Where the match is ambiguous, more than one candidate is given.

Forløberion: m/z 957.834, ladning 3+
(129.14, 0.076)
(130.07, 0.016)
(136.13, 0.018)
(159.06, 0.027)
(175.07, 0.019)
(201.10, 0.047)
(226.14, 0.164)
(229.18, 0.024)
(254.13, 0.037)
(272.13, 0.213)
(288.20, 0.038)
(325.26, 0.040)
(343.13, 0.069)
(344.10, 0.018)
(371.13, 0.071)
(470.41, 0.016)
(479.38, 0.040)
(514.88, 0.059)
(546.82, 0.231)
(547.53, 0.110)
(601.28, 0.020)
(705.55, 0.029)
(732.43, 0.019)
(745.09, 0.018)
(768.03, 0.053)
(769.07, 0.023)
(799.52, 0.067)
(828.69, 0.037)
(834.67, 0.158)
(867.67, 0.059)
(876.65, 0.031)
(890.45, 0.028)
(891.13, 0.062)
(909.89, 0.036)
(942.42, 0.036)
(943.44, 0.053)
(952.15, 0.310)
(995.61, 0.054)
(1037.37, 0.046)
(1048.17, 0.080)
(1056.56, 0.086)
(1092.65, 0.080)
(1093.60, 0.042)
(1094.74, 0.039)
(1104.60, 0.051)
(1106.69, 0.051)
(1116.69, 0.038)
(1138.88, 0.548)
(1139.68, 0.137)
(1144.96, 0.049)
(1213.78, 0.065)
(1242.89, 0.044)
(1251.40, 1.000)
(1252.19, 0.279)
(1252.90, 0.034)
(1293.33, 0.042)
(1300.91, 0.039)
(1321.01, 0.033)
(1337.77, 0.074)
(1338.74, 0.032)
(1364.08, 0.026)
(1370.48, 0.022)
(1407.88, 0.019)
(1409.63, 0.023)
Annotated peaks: 1251.40 = y24 2+; 1138.88 = y22 2+; 952.15 = parent-H2O 3+; 546.82 = y10 2+; 272.13 = b3; 834.67 = y24 3+; 1092.65 = y10; 1337.77 = y13; 371.13 = b4; 799.52 = y7; 995.61 = y9; 768.03 = b15 2+; 201.10 = b2; 1093.60 = y10 M+1; 1300.91 = y25 2+; 288.20 = y2; 254.13 = b3-H2O; 1338.74 = y13 M+1; 890.45 = b18 2+; 601.28 = y5; 175.07 = y1
Potential peptides:
* EAAVPKPSAPSRVEDSGTPPVPTPSEIR, 0.90
Elemental formula: C124H203N35O43 | Explained intensity: 58% | Source protein: Nop2 protein (Nop2, Q99KC3) | Organism: Mus musculus | Residues the ladder does not order: E1-A2, P5-K6, P7-D15, S16-T18, P20-V21, P22-T23, P24-E26

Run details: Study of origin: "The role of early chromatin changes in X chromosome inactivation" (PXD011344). The sample analysed here came from Mus musculus. Sample conditions: strain: TX1072 female embryonic stem cell line or derived clone; material: embryonic stem cell nuclear extract; extract: anti-FLAG immunoprecipitation, on-bead digest. Digestion: trypsin. Instrument: Orbitrap Fusion, HCD. Fragment tolerance: 0.5 m/z.